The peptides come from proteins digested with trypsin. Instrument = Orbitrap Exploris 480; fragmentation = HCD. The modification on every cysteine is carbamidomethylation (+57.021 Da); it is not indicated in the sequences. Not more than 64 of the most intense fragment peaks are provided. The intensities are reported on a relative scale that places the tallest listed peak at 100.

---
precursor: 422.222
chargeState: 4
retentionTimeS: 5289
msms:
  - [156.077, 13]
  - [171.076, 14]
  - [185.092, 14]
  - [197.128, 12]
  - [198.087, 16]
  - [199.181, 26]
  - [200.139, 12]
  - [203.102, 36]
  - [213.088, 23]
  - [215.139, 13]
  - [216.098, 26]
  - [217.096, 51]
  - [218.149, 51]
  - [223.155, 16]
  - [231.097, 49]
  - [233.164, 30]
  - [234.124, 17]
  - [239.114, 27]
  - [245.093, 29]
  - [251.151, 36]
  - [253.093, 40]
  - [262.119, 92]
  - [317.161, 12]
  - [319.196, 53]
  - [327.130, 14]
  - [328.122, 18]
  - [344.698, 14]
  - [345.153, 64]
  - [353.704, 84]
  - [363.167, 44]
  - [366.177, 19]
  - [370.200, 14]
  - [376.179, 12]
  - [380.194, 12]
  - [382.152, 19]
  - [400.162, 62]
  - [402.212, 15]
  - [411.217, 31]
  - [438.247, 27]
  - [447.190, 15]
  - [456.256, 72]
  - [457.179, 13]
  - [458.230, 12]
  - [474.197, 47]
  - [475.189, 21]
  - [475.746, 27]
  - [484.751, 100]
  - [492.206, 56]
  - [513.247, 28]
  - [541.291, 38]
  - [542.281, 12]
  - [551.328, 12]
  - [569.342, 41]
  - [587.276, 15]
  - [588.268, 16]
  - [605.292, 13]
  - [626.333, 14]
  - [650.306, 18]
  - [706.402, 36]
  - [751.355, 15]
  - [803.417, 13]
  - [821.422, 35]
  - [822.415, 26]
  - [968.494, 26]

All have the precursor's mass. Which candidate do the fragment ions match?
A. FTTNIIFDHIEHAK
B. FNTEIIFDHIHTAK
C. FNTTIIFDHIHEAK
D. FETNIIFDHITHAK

B
A count of matched b and y ions gives 1 for A, 15 for B, 3 for C and 12 for D.

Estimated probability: 99%
Peak assignments: internal NT-H2O = 198.09 | y2-H2O = 200.14 | internal TE-CO = 203.10 | internal TE-H2O = 213.09 | internal NT = 216.10 | y2 = 218.15 | internal HI-CO = 223.16 | internal TE = 231.10 | a2 = 234.12 | internal HT = 239.11 | b2-NH3 = 245.09 | internal HI = 251.15 | internal DH = 253.09 | b2 = 262.12 | y3 = 319.20 | y6-H2O²⁺ = 344.70 | b3-H2O = 345.15 | y6²⁺ = 353.70 | b3 = 363.17 | internal DHI = 366.18 | internal FDH = 400.16 | y7-H2O²⁺ = 402.21 | y7²⁺ = 411.22 | y4-H2O = 438.25 | y4 = 456.26 | b4-H2O = 474.20 | y8-H2O²⁺ = 475.75 | y8²⁺ = 484.75 | b4 = 492.21 | internal IFDH = 513.25 | y9²⁺ = 541.29 | y5-H2O = 551.33 | y5 = 569.34 | b5-H2O = 587.28 | b5-NH3 = 588.27 | b5 = 605.29 | y6 = 706.40 | y7-H2O = 803.42 | y7 = 821.42 | y8 = 968.49